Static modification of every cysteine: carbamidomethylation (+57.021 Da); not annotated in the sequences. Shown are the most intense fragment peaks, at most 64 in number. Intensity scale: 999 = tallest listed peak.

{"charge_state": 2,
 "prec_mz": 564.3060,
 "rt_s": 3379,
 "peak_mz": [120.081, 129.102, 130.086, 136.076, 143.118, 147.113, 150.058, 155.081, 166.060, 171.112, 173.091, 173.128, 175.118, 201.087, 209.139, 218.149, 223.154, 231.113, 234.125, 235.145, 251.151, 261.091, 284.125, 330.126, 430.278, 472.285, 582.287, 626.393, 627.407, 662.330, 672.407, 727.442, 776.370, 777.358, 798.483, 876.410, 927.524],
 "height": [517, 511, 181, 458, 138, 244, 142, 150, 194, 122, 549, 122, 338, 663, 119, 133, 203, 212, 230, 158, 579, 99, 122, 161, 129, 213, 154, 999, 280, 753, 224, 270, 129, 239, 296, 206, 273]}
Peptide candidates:
1) AEEATPVAALR - 99%
Modifications: none
Intensity explained: 35%
Residues whose order the peaks leave open: A1-E2, P6-V7, A8-L10
Ion assignments: [(175.12, "y1+"), (430.28, "y4+"), (626.39, "y6+"), (727.44, "y7+"), (798.48, "y8+"), (927.52, "y9+"), (201.09, "b2+"), (330.13, "b3+"), (173.09, "a2+")]

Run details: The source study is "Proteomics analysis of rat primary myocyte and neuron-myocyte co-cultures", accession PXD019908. The sample derives from Rattus norvegicus. Conditions of this sample: material: neonatal cardiomyocyte and sympathetic neuron co-culture cells; treatment: co-culture with sympathetic stellate neurons. Peptides were generated by digestion with trypsin. Data acquired on Q Exactive.